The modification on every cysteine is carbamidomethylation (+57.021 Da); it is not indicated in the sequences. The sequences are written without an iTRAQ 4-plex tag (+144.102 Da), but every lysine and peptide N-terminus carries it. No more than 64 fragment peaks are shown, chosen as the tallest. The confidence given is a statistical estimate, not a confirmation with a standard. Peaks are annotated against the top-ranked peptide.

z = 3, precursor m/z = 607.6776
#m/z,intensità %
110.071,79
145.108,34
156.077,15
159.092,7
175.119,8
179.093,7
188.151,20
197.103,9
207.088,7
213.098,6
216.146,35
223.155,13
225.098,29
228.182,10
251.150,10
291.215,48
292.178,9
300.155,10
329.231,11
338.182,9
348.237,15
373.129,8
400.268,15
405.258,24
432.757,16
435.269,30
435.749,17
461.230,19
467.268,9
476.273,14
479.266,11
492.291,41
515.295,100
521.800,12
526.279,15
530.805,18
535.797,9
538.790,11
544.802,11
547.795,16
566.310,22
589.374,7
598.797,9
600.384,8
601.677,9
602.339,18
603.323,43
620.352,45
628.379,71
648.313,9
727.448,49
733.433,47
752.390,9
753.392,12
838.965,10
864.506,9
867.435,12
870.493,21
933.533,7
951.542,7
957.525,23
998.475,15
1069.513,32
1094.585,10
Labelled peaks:
- 291.215: y(1)
- 405.258: y(2)
- 492.291: y(3)
- 620.352: y(4)
- 733.433: y(5)
- 870.493: y(6)
- 435.749: y(6)²⁺
- 957.525: y(7)
- 479.266: y(7)²⁺
- 1094.585: y(8)
- 547.795: y(8)²⁺
- 216.146: b(1)
- 329.231: b(2)
- 400.268: b(3)
- 515.295: b(4)
- 628.379: b(5)
- 727.448: b(6)
- 864.506: b(7)
- 432.757: b(7)²⁺
- 951.542: b(8)
- 476.273: b(8)²⁺
- 544.802: b(9)²⁺
- 602.339: y(4)-H2O
- 603.323: y(4)-NH3
- 538.790: y(8)-H2O²⁺
- 933.533: b(8)-H2O
- 467.268: b(8)-H2O²⁺
- 535.797: b(9)-H2O²⁺
- 188.151: a(1)
- 600.384: a(5)
- 601.677: parent-H2O³⁺
- 197.103: internal HS-CO
- 207.088: internal HS-H2O
- 223.155: internal HI-CO
- 225.098: internal HS
- 251.150: internal HI
- 300.155: internal LAD
- 338.182: internal SHI
- 110.071: imm H
- 145.108: cleaved tag
Candidate sequences:
* ALADLVHSHIQSNK, 99%
Mods: only the fixed ones; Molecular formula: C74[13C]6H133N23[15N]2O23; Theoretical neutral mass: 1820.0148 Da; Precursor mass error: -2.1 ppm; Matched intensity: 75%; Backbone bonds with an ion: 13 of 13; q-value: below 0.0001; Protein match: Ferrochelatase, mitochondrial (Fech, P22315); Measured neutral mass: 1820.011 Da; Order not fixed by the main ion series: none

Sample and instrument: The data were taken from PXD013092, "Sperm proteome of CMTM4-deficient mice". The biological material was derived from Mus musculus. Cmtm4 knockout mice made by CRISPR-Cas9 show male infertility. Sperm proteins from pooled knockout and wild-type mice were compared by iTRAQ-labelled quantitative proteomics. Sample details: material: sperm; itraq mix: Cmtm4 knockout and wild type. Digest: trypsin. Instrument | Q Exactive.